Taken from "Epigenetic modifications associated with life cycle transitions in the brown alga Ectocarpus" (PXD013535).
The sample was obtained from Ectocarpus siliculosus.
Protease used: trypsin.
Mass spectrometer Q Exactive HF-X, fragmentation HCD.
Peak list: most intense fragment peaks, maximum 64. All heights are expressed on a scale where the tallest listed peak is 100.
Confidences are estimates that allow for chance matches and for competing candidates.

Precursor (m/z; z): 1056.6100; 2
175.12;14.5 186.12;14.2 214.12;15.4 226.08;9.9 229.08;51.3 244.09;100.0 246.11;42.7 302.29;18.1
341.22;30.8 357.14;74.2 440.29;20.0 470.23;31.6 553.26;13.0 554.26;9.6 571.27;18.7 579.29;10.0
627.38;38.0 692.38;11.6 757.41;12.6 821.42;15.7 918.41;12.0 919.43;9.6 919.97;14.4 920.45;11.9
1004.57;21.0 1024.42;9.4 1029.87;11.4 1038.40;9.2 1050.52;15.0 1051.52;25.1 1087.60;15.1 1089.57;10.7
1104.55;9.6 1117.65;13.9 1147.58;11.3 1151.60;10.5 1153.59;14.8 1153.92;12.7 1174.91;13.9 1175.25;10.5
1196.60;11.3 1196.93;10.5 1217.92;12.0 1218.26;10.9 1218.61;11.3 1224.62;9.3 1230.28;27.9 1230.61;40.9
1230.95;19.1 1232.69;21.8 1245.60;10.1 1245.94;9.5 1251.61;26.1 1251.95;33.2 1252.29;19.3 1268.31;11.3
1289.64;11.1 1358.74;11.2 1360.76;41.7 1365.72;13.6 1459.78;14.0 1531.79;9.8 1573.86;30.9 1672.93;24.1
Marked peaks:
- 1360.76: y11
- 627.38: y5
- 1573.86: y13
- 341.22: b3
- 1672.93: y14
- 1232.69: y10
- 1004.57: y8
- 440.29: b4
- 175.12: y1
- 1117.65: y9
ID: LINVVNVQDITYLPLIER (0.99)
PTMs: none | Elemental formula: C97H162N24O28 | Calculated monoisotopic mass: 2111.1990 Da | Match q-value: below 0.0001 | Species: Ectocarpus siliculosus | Observed mass: 2111.205 Da | Order not fixed by the main ion series: L1-N3, N6-V7, T11-L13, P14-E17